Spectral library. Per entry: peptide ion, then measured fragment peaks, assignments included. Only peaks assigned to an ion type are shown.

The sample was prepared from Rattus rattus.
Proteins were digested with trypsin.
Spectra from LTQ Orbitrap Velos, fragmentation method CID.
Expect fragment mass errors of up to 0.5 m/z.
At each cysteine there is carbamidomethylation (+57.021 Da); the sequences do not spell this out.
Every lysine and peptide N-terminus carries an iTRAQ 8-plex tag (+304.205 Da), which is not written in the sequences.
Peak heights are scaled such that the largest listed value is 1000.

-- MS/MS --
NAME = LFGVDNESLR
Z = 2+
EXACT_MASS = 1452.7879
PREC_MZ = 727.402
Ion m/z	Relative	ion
375.31	155	y3
390.40	118	a1
418.36	601	b1
419.36	75	b1 M+1
537.38	114	a2
565.39	216	b2
566.39	63	b2 M+1
601.37	64	y5-NH3
618.38	809	y5
619.35	177	y5 M+1
622.41	153	b3
623.44	72	b3 M+1
693.59	84	a4
733.45	113	y6
832.50	70	y7
836.56	449	b5
837.56	140	b5 M+1
889.52	650	y8
890.53	194	y8 M+1
1019.62	53	y9-NH3
1036.55	1000	y9
1037.54	476	y9 M+1
1079.57	100	b7
1080.66	63	b7 M+1
1149.64	862	b8-NH3
1150.61	471	b8-NH3 M+1
Chance of being right: 99%

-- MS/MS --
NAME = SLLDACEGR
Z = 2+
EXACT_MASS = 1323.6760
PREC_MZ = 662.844
Ion m/z	Relative	ion
232.18	151	y2
392.36	114	b1
487.35	82	b2-H2O
505.38	153	b2
590.41	77	a3
592.30	1000	y5
593.35	232	y5 M+1
618.47	147	b3
707.37	222	y6
733.53	625	b4
734.58	149	b4 M+1
820.47	229	y7
933.54	193	y8
934.51	76	y8 M+1
1093.58	132	b7
Chance of being right: 99%

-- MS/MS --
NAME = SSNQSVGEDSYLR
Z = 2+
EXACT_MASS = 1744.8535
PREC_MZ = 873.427
Ion m/z	Relative	ion
538.30	972	y4
539.30	186	y4 M+1
576.37	129	b3-NH3
593.32	137	b3
653.42	277	y5
721.43	178	b4
790.50	105	b5-H2O
791.54	109	b5-NH3
808.46	169	b5
839.50	531	y7
889.56	113	b6-H2O
907.56	223	b6
938.51	154	y8
1025.56	301	y9
1026.58	114	y9 M+1
1076.63	271	b8-NH3
1093.62	170	b8
1136.66	98	y10-NH3
1191.63	94	b9-NH3
1208.60	615	b9
1209.59	217	b9 M+1
1267.62	160	y11
1354.60	259	y12
1355.61	155	y12 M+1
1440.79	190	b11-H2O
1441.68	1000	b11-NH3
1442.66	634	b11-NH3 M+1
Chance of being right: 90%